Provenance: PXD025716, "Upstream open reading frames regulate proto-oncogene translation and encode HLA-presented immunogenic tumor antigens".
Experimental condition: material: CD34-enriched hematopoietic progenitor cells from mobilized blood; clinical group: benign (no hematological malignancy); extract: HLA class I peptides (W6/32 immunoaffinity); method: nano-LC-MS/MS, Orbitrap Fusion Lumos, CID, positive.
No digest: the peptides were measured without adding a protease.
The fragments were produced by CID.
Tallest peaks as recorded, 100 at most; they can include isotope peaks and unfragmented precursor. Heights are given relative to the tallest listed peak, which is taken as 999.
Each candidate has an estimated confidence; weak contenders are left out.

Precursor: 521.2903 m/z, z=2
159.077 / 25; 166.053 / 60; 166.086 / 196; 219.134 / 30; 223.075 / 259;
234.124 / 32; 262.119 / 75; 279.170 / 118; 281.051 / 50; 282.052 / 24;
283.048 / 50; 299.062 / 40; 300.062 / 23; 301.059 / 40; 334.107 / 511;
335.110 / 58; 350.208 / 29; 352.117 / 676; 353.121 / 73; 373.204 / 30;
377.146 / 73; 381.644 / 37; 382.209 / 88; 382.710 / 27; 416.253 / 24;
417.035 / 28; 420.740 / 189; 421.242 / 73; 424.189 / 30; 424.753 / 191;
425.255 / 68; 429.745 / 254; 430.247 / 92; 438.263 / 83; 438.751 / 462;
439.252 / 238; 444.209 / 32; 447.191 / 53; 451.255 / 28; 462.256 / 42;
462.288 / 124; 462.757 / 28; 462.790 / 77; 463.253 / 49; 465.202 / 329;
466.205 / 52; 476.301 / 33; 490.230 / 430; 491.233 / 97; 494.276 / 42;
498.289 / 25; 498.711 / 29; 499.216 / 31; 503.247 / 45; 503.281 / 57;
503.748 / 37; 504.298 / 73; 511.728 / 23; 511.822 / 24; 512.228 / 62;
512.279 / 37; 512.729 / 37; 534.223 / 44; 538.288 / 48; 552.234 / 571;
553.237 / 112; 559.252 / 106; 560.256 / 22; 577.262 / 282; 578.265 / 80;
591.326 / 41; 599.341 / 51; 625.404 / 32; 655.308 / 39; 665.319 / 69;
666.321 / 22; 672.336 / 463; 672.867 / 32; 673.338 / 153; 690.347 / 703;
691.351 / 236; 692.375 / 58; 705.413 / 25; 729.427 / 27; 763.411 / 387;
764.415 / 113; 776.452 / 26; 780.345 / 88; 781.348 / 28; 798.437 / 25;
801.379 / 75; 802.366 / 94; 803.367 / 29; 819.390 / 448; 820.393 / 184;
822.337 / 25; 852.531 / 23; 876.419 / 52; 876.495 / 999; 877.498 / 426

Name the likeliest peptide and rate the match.
SRIFSTALF
ID confidence: 0.99

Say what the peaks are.
166.086 (y1+) | 279.170 (y2+) | 350.208 (y3+) | 451.255 (y4+) | 538.288 (y5+) | 798.437 (y7+) | 504.298 (b4+) | 591.326 (b5+) | 692.375 (b6+) | 763.411 (b7+) | 382.209 (b7++) | 876.495 (b8+) | 438.751 (b8++) | 373.204 (b7-H2O++) | 429.745 (b8-H2O++) | 476.301 (a4+) | 382.710 (b7++ iso1) | 430.247 (b8-H2O++ iso1) | 439.252 (b8++ iso1) | 764.415 (b7+ iso1) | 877.498 (b8+ iso1)
Likely co-fragmented peptide: NFDLSIEGM[Oxidation] (2+, m/z 521.23): 166.053 (y1+) | 223.075 (y2+) | 262.119 (b2+) | 352.117 (y3+) | 377.146 (b3+) | 465.202 (y4+) | 490.230 (b4+) | 552.234 (y5+) | 577.262 (b5+) | 665.319 (y6+) | 690.347 (b6+) | 780.345 (y7+) | 819.390 (b7+)